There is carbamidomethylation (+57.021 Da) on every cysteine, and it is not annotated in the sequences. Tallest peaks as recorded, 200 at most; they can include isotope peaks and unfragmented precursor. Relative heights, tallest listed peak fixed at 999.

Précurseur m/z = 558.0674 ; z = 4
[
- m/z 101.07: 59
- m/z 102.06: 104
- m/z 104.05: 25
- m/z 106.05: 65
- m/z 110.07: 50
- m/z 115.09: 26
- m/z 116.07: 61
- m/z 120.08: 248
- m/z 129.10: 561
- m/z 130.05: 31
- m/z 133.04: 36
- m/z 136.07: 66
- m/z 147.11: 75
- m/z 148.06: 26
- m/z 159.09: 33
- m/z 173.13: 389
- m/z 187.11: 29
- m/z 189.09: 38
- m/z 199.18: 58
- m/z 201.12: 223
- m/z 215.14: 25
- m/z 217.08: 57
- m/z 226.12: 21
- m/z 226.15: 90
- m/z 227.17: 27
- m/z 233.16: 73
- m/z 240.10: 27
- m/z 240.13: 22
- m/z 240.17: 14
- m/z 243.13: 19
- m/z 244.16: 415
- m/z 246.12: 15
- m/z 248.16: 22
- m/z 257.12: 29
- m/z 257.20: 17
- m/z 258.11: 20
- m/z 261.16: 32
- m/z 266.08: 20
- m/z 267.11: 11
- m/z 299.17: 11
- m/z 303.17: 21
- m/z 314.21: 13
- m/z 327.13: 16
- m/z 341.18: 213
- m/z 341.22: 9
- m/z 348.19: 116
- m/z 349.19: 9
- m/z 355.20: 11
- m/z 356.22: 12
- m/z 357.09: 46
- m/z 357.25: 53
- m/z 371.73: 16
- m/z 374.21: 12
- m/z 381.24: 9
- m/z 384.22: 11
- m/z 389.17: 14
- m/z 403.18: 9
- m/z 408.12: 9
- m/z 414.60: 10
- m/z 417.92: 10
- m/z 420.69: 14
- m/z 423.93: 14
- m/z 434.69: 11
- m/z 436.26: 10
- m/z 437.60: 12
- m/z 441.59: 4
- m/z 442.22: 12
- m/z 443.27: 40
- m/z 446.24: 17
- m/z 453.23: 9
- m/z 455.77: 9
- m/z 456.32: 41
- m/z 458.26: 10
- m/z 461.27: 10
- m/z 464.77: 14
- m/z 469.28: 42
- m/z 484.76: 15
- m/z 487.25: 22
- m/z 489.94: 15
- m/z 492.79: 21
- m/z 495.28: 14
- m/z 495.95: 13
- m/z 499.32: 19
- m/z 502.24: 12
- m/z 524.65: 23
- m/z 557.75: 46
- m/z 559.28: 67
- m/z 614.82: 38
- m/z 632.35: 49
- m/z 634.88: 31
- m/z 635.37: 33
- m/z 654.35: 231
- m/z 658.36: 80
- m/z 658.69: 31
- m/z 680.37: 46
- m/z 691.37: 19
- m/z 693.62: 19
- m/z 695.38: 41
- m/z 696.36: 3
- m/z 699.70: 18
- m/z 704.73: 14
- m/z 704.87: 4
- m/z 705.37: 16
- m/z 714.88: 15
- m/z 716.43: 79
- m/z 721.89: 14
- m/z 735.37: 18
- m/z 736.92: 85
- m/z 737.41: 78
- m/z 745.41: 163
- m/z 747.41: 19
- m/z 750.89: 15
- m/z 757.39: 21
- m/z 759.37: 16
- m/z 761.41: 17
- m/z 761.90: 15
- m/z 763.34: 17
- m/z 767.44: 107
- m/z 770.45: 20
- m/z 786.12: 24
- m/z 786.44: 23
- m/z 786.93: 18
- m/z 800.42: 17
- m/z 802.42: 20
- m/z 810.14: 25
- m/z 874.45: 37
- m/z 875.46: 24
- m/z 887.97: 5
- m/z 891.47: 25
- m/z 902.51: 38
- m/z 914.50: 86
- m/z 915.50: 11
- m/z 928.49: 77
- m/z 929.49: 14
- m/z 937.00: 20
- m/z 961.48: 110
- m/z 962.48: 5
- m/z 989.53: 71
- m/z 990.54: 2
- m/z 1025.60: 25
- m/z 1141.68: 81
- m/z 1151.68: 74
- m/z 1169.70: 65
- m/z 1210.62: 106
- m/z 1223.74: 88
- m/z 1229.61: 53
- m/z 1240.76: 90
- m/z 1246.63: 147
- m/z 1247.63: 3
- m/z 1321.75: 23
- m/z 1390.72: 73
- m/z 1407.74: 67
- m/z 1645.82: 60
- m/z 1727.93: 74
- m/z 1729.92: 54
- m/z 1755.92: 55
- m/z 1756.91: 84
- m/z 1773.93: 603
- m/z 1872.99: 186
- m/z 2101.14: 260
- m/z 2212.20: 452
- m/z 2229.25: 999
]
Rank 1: KKIETRDGKLVSESSDVLPK, 99%
Modifications: none | Theoretical neutral mass: 2228.2376 Da | Precursor error: +1.3 ppm | Intensity explained: 43% | From protein: Keratin, type II cytoskeletal 8 (KRT8, P05787) | Residues whose order the peaks leave open: I3-E4, T5-D7, K9-L10, S15-D16
Assigned peaks:
102.06 → imm E
129.10 → b2²⁺
147.11 → y1
226.15 → y2-H2O
240.17 → b2-NH3
244.16 → y2
257.20 → b2
357.25 → y3
389.17 → internal-SSDV
403.18 → internal-VSES
436.26 → b7²⁺
456.32 → y4
464.77 → b8²⁺
499.32 → b4
634.88 → b11²⁺
658.36 → y18³⁺
658.69 → y18³⁺ M+1
745.41 → y7
786.44 → b14²⁺
874.45 → y8
928.49 → b17-NH3²⁺
937.00 → b17²⁺
961.48 → y9
962.48 → y9 M+1
1151.68 → b10-H2O
1169.70 → b10
1755.92 → b16-H2O
1756.91 → b16-NH3
1773.93 → b16
1872.99 → b17
2101.14 → y19
2229.25 → p

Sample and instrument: Species listed for the study: Homo sapiens and Mus musculus. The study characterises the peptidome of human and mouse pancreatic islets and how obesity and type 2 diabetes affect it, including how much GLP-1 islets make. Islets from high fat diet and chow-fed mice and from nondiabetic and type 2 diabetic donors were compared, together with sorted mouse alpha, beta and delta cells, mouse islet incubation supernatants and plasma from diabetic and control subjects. Digestion enzyme: none used. Note that the instrument was Q Exactive.